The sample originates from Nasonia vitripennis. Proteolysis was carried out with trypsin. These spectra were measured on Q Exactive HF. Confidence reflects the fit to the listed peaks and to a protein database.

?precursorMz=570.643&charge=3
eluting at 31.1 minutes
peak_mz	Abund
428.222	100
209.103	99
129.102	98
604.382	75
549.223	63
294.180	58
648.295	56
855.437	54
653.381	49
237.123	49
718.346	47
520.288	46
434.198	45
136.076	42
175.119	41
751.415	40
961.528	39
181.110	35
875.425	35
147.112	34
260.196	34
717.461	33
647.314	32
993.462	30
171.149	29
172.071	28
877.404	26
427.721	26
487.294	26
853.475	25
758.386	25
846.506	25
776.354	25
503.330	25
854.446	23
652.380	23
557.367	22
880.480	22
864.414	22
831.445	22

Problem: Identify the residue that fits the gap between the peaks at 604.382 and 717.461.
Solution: The gap equals 113.079 and corresponds to leucine or isoleucine (L/I), which has a residue mass of 113.084.

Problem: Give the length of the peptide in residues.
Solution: Its length is 15 residues.

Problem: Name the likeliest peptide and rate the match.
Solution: HAPTLTQDELTTVRK
P(correct): 99%

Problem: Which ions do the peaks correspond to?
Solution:
129.102 → y1-H2O
147.112 → y1
181.110 → a2
209.103 → b2
294.180 → y5-NH3++
503.330 → y4
520.288 → b5
604.382 → y5
717.461 → y6
751.415 → y13++
846.506 → y7
864.414 → b8
961.528 → y8
993.462 → b9